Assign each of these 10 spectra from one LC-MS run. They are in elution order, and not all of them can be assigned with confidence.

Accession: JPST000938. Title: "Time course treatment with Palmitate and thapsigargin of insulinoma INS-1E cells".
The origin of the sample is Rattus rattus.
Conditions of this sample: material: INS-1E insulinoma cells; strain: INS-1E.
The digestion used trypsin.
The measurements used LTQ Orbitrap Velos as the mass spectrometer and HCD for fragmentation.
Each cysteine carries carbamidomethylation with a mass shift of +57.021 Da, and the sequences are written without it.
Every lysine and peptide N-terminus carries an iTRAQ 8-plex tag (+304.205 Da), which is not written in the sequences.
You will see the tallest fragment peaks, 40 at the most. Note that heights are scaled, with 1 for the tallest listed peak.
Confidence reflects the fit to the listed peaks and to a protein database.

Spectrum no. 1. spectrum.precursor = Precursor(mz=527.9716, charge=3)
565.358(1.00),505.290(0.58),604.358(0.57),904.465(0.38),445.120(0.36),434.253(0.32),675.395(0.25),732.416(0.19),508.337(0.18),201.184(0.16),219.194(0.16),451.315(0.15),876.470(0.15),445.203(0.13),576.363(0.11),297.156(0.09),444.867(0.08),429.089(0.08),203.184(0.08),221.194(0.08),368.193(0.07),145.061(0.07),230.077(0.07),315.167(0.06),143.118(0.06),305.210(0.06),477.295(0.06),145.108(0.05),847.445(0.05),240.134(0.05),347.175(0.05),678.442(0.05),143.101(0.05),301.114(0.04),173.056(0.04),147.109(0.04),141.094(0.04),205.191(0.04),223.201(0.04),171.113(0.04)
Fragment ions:
451.315  y1
508.337  y2
565.358  y3
678.442  y4
434.253  b1
505.290  b2
604.358  b3
675.395  b4
732.416  b5
847.445  b6
904.465  b7
477.295  a2
576.363  a3
876.470  a7
143.118  int. AV-CO
145.061  int. GN[Deamidated]-CO
171.113  int. AV
173.056  int. GN[Deamidated]
230.077  int. GN[Deamidated]G
301.114  int. AGN[Deamidated]G
305.210  intact tag
ID: EAVAGN[Deamidated]GIGGK (98%)

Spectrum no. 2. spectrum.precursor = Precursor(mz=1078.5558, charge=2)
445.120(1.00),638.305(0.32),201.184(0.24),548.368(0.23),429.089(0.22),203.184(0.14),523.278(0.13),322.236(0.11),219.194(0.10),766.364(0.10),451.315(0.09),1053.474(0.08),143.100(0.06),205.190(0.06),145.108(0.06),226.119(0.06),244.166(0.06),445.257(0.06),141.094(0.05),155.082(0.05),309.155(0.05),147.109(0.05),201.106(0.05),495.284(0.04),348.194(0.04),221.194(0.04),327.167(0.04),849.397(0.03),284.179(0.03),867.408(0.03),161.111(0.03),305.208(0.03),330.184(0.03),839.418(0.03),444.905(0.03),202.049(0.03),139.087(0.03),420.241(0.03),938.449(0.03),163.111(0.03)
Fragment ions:
451.315  y1
548.368  y2
523.278  b1
638.305  b2
766.364  b3
867.408  b4
938.449  b5
1053.474  b6
849.397  b4-H2O
495.284  a1
839.418  a4
226.119  int. PGA
309.155  int. QTP-H2O
327.167  int. QTP
305.208  intact tag
ID: W[Dioxidation]DQTADQTPGATPK (90%)

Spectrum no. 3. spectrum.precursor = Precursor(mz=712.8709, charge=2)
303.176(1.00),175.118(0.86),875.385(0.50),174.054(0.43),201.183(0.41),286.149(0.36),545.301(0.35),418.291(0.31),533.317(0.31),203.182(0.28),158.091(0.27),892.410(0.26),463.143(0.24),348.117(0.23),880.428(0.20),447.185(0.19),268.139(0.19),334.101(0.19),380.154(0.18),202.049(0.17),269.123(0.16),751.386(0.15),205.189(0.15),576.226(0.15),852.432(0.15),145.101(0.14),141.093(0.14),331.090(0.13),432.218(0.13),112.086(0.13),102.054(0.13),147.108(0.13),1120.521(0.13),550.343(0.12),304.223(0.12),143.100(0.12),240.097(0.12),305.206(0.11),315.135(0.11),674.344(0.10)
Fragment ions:
175.118  y1
303.176  y2
432.218  y3
545.301  y4
674.344  y5
892.410  y6
418.291  b1
533.317  b2
751.386  b3
880.428  b4
158.091  y1-NH3
286.149  y2-NH3
875.385  y6-NH3
852.432  a4
334.101  int. DW[Dioxidation]
348.117  int. W[Dioxidation]E
463.143  int. DW[Dioxidation]E
576.226  int. DW[Dioxidation]EL
102.054  Imm-E
112.086  Imm-R-NH3
305.206  intact tag
ID: LDW[Dioxidation]ELEQR (90%)

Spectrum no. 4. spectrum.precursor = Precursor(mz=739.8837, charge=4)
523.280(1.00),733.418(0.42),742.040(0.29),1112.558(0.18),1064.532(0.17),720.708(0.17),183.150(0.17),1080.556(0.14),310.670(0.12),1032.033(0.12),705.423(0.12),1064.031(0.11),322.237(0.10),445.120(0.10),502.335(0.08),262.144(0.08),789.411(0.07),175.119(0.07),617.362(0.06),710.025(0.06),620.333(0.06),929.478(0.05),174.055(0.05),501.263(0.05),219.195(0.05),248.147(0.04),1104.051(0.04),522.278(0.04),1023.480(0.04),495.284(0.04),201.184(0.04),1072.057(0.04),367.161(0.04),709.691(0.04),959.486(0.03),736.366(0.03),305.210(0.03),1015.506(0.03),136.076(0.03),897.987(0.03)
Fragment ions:
175.119  y1
502.335  y4
617.362  y5
789.411  y7
1023.480  y9
929.478  y14^2
1015.506  y16^2
1064.031  y17^2
709.691  y17^3
1112.558  y18^2
742.040  y18^3
523.280  b1
620.333  b2
733.418  b3
959.486  y9-CH4SO
1032.033  y17-CH4SO^2
1080.556  y18-CH4SO^2
495.284  a1
705.423  a3
367.161  int. PPGD
305.210  intact tag
710.025  y17^3+i
1064.532  y17^2+i
ID: W[Dioxidation]PLPPGDSKDSLSM[Oxidation]GDDTLLR (90%)

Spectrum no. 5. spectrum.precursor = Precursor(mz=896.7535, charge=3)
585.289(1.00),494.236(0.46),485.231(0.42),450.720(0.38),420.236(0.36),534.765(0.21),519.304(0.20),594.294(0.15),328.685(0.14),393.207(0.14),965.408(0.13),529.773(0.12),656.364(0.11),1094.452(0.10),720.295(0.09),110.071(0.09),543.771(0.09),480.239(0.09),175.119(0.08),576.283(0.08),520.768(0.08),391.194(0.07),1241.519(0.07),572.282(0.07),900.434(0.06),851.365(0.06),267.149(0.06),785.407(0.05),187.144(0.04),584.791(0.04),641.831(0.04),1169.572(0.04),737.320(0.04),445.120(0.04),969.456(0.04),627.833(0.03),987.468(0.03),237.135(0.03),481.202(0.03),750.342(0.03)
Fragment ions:
175.119  y1
391.194  y3
737.320  y5
851.365  y6
965.408  y7
1094.452  y8
1241.519  y9
420.236  b1
519.304  b2
656.364  b3
328.685  b3^2
785.407  b4
393.207  b4^2
900.434  b5
450.720  b5^2
987.468  b6
494.236  b6^2
543.771  b7^2
594.294  b8^2
720.295  y5-NH3
969.456  b6-H2O
485.231  b6-H2O^2
534.765  b7-H2O^2
1169.572  b8-H2O
585.289  b8-H2O^2
641.831  b9-H2O^2
237.135  int. VH
481.202  int. VHED
110.071  Imm-H
ID: DVHEDSVTIFFENNW[Dioxidation]QSER (85%); else something unlisted (15%)

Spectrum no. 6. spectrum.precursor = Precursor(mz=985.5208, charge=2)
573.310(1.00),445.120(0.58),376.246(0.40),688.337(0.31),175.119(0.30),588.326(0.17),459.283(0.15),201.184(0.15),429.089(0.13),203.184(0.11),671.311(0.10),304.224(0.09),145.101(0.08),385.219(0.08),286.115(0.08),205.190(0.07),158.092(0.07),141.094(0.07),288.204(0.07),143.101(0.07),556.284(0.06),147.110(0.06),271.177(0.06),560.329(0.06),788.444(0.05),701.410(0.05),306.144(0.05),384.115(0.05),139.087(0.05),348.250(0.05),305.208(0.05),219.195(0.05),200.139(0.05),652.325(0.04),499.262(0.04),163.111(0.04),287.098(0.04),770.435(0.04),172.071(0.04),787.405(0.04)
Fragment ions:
175.119  y1
288.204  y2
573.310  y5
688.337  y6
787.405  y7
376.246  b1
652.325  b3
158.092  y1-NH3
271.177  y2-NH3
385.219  y3-NH3
499.262  y4-NH3
556.284  y5-NH3
671.311  y6-NH3
459.283  b2-CH4SO
588.326  b3-CH4SO
701.410  b4-CH4SO
788.444  b5-CH4SO
172.071  int. GN
286.115  int. GNN
287.098  int. N[Deamidated]GN
306.144  int. SFA
305.208  intact tag
ID: AM[Oxidation]ELSFALVN[Deamidated]GNNIR (99%)

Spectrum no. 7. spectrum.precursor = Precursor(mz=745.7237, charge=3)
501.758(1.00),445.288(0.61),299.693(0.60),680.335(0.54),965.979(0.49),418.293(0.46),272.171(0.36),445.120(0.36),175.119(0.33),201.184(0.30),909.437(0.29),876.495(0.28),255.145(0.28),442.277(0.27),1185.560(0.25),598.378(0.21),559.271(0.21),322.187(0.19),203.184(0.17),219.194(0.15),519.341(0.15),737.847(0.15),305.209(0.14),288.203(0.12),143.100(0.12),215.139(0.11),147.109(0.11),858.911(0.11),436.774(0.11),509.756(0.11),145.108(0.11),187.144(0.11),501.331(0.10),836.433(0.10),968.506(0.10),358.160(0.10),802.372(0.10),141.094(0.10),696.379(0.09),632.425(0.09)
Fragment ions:
175.119  y1
272.171  y2
442.277  y4
598.378  y5
299.693  y5^2
501.758  y8^2
559.271  y9^2
680.335  y11^2
737.847  y12^2
802.372  y13^2
858.911  y14^2
909.437  y15^2
418.293  b1
519.341  b2
632.425  b3
876.495  b5
255.145  y2-NH3
696.379  y6-NH3
501.331  b2-H2O
187.144  int. TL-CO
215.139  int. TL
358.160  int. LED
305.209  intact tag
ID: LTLEDLEDSW[Oxidation]DRGIPR (70%); else something unlisted (30%)

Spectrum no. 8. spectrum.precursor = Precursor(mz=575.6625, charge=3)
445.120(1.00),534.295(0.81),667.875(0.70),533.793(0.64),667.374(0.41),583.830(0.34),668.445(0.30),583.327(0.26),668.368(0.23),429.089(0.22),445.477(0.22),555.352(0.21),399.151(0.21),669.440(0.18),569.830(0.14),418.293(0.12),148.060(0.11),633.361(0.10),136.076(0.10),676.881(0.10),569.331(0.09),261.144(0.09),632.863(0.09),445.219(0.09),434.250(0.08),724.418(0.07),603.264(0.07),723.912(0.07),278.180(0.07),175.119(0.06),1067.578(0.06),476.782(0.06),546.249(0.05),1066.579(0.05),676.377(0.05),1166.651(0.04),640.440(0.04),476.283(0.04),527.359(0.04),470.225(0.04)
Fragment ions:
148.060  y1
261.144  y2
418.293  b1
555.352  b2
278.180  b2^2
668.445  b3
476.283  b6^2
1066.579  b7
533.793  b7^2
583.327  b8^2
632.863  b9^2
676.377  b10^2
667.374  b10-H2O^2
723.912  b11-H2O^2
527.359  a2
640.440  a3
399.151  int. PADD
534.295  b7^2+i
583.830  b8^2+i
633.361  b9^2+i
669.440  b3+i
724.418  b11-H2O^2+i
1067.578  b7+i
ID: LHLPADDVVSIIE (99%)

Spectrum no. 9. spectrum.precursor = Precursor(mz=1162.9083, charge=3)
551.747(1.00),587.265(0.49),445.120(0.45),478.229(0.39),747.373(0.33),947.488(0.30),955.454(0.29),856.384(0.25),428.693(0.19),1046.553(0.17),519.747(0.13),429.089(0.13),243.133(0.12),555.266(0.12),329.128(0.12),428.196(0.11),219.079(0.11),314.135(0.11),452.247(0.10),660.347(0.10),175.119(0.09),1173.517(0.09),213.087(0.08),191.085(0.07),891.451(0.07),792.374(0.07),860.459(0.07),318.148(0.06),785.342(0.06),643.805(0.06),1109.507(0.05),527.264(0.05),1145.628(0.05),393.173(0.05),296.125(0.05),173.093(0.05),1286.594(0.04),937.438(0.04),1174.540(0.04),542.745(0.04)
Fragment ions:
175.119  y1
660.347  y6
747.373  y7
860.459  y8
947.488  y9
1046.553  y10
1145.628  y11
785.342  b4
856.384  b5
955.454  b6
1173.517  b8
1286.594  b9
937.438  b6-H2O
296.125  int. TPD-H2O
314.135  int. TPD
318.148  int. AVM[Oxidation]
329.128  int. PAC
428.196  int. PACV
527.264  int. PACVV
1174.540  b8+i
ID: M[Dioxidation]GMEAVM[Oxidation]ALLEATPDTPACVVSLSGNQSVR (25%); else MGM[Dioxidation]EAVM[Oxidation]ALLEATPDTPACVVSLSGNQSVR (15%); else something unlisted (60%)

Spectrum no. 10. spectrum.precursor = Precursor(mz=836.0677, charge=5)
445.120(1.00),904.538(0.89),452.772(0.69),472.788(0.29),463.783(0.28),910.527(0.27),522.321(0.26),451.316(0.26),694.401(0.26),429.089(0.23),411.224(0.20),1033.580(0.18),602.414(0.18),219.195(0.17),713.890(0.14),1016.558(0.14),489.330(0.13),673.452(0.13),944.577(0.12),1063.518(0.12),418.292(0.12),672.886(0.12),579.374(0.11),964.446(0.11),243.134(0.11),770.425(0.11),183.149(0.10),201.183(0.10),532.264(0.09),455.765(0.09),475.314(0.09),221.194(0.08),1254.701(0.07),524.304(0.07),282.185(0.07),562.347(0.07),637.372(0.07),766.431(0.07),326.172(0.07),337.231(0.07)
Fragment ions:
451.316  y1
579.374  y2
694.401  y3
904.538  y5
452.772  y5^2
1033.580  y6
418.292  b1
489.330  b2
602.414  b3
673.452  b4
562.347  y2-NH3
1016.558  y6-NH3
243.134  int. LE
282.185  int. PAL
326.172  int. VEP
411.224  int. EPAL
524.304  int. PALEL
ID: IAIASTTVETAEPEKEVEPALELLEPIDQK (90%)